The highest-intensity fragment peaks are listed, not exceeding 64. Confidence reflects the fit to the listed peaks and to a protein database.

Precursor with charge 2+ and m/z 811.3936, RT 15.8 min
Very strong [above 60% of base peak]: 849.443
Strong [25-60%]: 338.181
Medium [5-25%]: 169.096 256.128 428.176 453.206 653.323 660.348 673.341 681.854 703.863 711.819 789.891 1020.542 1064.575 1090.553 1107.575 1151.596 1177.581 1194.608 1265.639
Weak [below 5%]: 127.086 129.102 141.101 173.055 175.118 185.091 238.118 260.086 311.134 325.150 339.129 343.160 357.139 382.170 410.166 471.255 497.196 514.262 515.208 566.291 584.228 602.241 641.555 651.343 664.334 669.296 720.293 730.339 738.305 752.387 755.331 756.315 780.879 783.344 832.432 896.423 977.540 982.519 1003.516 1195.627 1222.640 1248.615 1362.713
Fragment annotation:
175.118 → y1 +R
338.181 → y2 +Y
453.206 → y3 +D
566.291 → y4 +I
653.323 → y5 +S
752.387 → y6 +V
849.443 → y7 +P
1020.542 → y8 +K(carb)
1107.575 → y9 +S
1194.608 → y10 +S
1265.639 → y11 +A
681.854 → y12^2 +P
173.055 → b2 +GD
260.086 → b3 +S
357.139 → b4 +P
428.176 → b5 +A
515.208 → b6 +S
602.241 → b7 +S
1003.516 → y8-17
1090.553 → y9-17
1177.581 → y10-17
1248.615 → y11-17
673.341 → y12-17^2
339.129 → b4-18
410.166 → b5-18
497.196 → b6-18
584.228 → b7-18
755.331 → b8-18
756.315 → b8-17
141.101 → PA-28 internal
169.096 → PA internal
185.091 → SP internal
238.118 → SPA-18 internal
256.128 → SPA internal
343.160 → SPAS internal
514.262 → PASSK(carb) internal
Top candidate: GDSPASSK(carb)PVSIDYR (fairly high, 90%)
Modifications: carbamylation on K8 | Error: -1.1 ppm | Intensity explained: 72% | Bond coverage: 13 of 14 | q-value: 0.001 | Measured neutral mass: 1620.773 Da

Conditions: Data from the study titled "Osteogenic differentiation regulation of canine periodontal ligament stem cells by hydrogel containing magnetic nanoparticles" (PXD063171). The sample is from Canis lupus lupus. Proteins extracted in urea/TEAB with protease inhibitor (EasyPep kit), reduced with TCEP, alkylated with iodoacetamide, digested 3 h, cleaned up, dried and resuspended in 0.1% formic acid; analysed on a Q Exactive. The sample: material: periodontal ligament stem cells. Digestion: trypsin. Data were collected on Q Exactive.